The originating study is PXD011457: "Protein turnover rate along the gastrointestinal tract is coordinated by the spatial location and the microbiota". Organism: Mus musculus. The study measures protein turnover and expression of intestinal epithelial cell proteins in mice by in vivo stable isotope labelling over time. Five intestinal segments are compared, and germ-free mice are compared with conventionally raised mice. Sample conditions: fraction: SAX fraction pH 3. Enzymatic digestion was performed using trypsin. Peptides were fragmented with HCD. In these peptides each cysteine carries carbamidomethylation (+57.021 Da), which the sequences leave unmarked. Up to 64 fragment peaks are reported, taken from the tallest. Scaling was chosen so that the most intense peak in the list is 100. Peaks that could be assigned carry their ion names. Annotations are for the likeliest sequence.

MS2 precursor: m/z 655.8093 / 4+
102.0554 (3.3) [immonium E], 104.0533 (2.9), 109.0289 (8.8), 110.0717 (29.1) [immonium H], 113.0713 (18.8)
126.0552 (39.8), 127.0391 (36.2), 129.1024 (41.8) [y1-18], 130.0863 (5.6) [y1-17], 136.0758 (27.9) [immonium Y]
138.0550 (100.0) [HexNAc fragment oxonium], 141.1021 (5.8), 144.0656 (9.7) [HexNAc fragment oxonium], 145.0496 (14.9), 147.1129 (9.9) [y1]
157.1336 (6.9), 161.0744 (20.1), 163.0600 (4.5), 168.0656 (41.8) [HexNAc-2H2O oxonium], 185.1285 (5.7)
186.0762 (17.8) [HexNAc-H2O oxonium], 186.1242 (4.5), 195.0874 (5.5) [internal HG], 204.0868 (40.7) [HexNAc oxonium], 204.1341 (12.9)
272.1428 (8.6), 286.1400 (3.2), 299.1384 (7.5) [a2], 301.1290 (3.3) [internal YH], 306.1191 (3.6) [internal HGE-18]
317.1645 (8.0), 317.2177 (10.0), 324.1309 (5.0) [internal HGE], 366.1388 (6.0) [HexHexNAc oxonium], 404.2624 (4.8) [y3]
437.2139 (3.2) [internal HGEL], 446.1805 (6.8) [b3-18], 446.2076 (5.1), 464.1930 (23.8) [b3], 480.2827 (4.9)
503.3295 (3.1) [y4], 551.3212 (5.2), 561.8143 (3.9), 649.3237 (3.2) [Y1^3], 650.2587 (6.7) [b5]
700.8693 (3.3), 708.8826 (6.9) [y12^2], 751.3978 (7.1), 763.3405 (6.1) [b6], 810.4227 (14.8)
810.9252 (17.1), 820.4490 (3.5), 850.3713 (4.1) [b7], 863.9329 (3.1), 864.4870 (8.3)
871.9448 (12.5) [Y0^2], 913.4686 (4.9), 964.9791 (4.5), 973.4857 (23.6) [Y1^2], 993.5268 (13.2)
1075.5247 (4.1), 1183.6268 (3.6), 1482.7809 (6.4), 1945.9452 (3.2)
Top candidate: YYHGELSYLNVTRK, glycosylated (about 876 Da of glycan, composition uncertain), taking the precursor as the M+1 isotope peak
Confidence: 0.90